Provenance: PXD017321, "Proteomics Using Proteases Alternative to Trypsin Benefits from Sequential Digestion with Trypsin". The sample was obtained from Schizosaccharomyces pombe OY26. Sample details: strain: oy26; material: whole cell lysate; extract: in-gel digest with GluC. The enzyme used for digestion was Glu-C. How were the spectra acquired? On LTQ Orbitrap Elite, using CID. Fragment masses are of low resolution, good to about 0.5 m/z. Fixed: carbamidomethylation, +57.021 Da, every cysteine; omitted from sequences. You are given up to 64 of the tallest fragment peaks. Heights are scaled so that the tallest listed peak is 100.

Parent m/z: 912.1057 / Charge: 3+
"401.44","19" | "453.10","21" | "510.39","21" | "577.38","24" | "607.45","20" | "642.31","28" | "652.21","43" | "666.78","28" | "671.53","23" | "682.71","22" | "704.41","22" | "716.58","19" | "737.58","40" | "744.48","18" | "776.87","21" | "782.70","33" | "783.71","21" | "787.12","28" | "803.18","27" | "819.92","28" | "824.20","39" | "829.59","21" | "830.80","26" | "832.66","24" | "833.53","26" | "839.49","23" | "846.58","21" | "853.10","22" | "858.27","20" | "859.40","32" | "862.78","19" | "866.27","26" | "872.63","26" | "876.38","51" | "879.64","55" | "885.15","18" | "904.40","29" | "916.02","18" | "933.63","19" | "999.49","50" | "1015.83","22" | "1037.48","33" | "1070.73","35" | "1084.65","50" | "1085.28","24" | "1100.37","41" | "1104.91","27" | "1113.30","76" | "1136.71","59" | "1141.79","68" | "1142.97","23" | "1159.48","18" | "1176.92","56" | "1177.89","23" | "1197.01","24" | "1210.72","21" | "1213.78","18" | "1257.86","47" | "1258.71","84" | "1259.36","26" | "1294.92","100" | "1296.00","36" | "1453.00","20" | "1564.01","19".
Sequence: SNGIACAVVTYSVGALTAFDGIGGAYAE (90%)
PTMs: only the fixed ones
Chemical formula: C120H184N30O41S
Monoisotopic mass: 2733.2956 Da
Precursor error: -0.1 ppm
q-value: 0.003
Species: Schizosaccharomyces pombe
Measured neutral mass: 2733.295 Da
Termini: one end was not made by the enzyme
Ions assigned:
510.39 → y5
737.58 → y8
782.70 → b16(2+)
824.20 → b17-H2O(2+)
872.63 → b9
999.49 → y10
1070.73 → y11
1084.65 → b22(2+)
1113.30 → b23(2+)
1136.71 → b11
1141.79 → b24(2+)
1258.71 → b26(2+)
1564.01 → b16